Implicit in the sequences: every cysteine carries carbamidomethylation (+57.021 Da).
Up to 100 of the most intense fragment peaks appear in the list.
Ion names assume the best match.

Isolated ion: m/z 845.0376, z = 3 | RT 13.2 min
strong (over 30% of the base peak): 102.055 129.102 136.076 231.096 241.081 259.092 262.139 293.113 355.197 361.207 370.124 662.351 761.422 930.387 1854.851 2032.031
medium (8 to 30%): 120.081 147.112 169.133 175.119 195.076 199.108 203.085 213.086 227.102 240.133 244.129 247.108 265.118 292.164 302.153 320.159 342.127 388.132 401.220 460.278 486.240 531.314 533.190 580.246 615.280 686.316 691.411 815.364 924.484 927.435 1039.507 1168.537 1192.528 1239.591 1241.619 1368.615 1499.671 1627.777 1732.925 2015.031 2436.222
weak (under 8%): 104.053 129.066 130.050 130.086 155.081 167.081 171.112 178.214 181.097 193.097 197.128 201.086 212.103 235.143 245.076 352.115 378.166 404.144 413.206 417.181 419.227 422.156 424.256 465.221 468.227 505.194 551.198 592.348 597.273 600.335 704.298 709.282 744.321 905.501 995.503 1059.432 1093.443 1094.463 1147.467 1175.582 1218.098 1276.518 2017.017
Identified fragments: a1 at 102.055; immonium M at 104.053; y1-H2O at 129.102; y1-NH3 at 130.086; immonium Y at 136.076; y1 at 147.112; internal-AV at 171.112; internal-EP-CO at 199.108; internal-EA at 201.086; internal-MA at 203.085; internal-EP at 227.102; a2 at 231.096; b2-H2O at 241.081; y2-H2O at 244.129; internal-ED at 245.076; b2 at 259.092; y2 at 262.139; internal-EY-CO at 265.118; internal-EY at 293.113; internal-VMA at 302.153; internal-PEK at 355.197; y3 at 361.207; b3-H2O at 370.124; internal-DYV at 378.166; b3 at 388.132; internal-VMAV at 401.220; internal-EEY-H2O at 404.144; internal-EEY at 422.156; y4 at 460.278; internal-PEKM at 486.240; y5 at 531.314; b4-H2O at 533.190; b4 at 551.198; internal-PEKME at 615.280; y6 at 662.351; internal-PEKMEA at 686.316; y7 at 761.422; y8 at 924.484; y16²⁺ at 927.435; y9 at 1039.507; b9-H2O at 1147.467; y11 at 1239.591; y13 at 1499.671; y14 at 1627.777
Sequences that fit: {"EEEYEPEKMEAEDYVMAVVDK": "99%"}
Modified residues: none
Molecular formula: C109H165N23O42S2
Calculated monoisotopic mass: 2532.0924 Da
Mass error: -0.6 ppm
Bonds covered: 16 of 20
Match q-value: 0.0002
Observed mass: 2532.091 Da

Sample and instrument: Enzymatic digestion was performed using trypsin. The instrument was Orbitrap Fusion Lumos.